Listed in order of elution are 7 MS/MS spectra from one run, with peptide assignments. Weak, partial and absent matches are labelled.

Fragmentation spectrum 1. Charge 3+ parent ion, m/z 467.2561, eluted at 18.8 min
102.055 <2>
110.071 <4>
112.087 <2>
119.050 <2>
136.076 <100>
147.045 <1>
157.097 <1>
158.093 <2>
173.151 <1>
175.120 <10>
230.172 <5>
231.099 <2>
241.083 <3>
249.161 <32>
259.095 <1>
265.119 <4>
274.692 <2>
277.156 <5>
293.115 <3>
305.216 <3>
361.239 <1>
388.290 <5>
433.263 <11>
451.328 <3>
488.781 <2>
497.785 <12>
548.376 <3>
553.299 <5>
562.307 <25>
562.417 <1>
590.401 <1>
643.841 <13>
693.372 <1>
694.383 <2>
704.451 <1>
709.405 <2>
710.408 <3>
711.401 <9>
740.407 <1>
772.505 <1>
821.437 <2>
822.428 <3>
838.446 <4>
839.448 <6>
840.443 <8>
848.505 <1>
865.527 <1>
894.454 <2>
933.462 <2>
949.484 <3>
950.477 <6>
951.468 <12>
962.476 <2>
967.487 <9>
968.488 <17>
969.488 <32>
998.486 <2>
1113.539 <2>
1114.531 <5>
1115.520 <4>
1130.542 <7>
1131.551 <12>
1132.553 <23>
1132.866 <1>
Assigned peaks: none made
Peptide matches: no confident match
Observed mass: 1398.746 Da

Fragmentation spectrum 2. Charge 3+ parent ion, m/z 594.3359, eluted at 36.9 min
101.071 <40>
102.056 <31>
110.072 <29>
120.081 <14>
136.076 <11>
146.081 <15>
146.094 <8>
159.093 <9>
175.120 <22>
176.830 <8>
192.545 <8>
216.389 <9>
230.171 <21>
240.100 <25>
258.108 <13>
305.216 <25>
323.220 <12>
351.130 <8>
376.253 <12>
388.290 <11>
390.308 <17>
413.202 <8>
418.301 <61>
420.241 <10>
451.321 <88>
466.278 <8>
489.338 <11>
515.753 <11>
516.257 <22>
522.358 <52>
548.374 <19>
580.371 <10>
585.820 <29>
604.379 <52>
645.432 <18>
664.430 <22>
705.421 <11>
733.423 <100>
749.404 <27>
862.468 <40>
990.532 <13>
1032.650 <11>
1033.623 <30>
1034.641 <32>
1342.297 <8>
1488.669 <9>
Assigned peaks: none made
Peptide matches: no peptide assigned
Observed mass: 1779.986 Da

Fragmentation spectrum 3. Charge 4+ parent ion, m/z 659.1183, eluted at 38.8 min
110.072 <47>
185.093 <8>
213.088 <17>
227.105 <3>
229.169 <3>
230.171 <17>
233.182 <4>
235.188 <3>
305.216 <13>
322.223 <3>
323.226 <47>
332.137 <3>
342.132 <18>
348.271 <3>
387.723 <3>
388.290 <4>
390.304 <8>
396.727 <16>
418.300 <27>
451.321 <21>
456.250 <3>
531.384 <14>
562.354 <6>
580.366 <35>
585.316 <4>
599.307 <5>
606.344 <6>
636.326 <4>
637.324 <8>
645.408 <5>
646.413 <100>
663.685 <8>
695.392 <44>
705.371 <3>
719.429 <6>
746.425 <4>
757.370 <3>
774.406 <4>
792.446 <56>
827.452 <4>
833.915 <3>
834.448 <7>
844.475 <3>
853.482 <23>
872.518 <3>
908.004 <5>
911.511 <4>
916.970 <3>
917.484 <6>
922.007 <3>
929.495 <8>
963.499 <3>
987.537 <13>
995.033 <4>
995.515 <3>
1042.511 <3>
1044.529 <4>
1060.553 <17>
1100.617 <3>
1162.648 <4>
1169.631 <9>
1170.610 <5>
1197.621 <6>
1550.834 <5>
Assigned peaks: none made
Peptide matches: no peptide assigned
Observed mass: 2632.444 Da

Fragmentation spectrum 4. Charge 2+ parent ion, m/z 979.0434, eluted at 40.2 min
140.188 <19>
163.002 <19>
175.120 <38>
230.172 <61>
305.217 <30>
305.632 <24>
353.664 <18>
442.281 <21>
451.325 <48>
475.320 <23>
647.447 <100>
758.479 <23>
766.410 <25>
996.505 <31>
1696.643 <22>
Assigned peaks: 647.447 = y3+; 451.325 = y1+; 996.505 = b6+; 305.217 = whole tag; 766.410 = b4+; 758.479 = y4-NH3+
Peptide matches: {"(+304.21)-GFEQETWQPVK(+304.21)": "85%"}
Chemical formula: C78[13C]14H139N17[15N]4O25 | Source protein: Calcium-dependent secretion activator 2 (Cadps2, Q8BYR5) | Protein positions: 954-964 | Observed mass: 1956.072 Da

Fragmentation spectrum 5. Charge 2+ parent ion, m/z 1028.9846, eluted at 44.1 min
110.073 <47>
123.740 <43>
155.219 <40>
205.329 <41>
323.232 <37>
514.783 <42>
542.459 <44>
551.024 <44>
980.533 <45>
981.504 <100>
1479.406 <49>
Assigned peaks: none made
Peptide matches: not identified
Observed mass: 2055.955 Da

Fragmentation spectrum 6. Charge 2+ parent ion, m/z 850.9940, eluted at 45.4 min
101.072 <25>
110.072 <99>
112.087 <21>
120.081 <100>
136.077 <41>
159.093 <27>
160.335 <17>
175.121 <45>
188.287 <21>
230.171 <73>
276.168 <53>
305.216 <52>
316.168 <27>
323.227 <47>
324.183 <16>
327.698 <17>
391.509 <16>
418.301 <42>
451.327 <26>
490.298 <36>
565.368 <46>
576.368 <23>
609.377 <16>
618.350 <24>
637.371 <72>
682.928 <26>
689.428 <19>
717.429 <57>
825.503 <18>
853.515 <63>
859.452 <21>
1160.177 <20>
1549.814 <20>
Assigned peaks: none made
Peptide matches: unidentified
Observed mass: 1699.973 Da

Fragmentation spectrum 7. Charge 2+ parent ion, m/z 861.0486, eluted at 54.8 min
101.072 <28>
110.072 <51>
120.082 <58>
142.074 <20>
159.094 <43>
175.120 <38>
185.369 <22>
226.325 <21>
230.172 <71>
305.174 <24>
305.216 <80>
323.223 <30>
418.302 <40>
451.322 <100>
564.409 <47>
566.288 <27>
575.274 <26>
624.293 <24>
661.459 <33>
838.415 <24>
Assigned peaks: none made
Peptide matches: unidentified
Observed mass: 1720.083 Da

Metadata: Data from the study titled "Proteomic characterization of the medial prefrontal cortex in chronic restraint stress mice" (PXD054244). The biological source of the sample is Mus musculus. The protein sample was treated with trypsin for digestion. Instrument: Orbitrap Fusion Lumos.